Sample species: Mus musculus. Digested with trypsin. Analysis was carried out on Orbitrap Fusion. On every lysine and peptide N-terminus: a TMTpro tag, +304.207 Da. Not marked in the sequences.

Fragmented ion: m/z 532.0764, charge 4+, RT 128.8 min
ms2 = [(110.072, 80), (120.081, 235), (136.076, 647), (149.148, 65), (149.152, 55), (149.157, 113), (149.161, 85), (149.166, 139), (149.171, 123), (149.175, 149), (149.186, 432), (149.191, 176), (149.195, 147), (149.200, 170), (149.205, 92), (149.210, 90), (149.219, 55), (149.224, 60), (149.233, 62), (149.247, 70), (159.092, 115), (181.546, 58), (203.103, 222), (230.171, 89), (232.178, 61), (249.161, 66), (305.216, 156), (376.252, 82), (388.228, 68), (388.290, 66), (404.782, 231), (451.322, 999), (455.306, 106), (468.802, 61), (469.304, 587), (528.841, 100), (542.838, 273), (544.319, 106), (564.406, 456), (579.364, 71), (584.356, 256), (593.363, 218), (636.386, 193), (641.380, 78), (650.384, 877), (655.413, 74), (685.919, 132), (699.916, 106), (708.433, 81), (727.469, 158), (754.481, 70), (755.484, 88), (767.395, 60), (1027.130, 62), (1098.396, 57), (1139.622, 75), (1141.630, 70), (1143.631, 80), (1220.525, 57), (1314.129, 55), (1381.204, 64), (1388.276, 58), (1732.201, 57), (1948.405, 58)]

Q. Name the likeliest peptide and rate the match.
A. AKEFTNVYIK - 99%

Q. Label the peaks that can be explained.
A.
- y1+, 451.322
- y2+, 564.406
- y3+, 727.469
- b1+, 376.252
- b2++, 404.782
- b3++, 469.304
- b4++, 542.838
- b5++, 593.363
- b6++, 650.384
- b7++, 699.916
- b5-H2O++, 584.356
- b6-H2O++, 641.380
- imm. F, 120.081
- imm. Y, 136.076
- tag ion, 305.216

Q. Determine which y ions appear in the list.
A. y1, y2 and y3.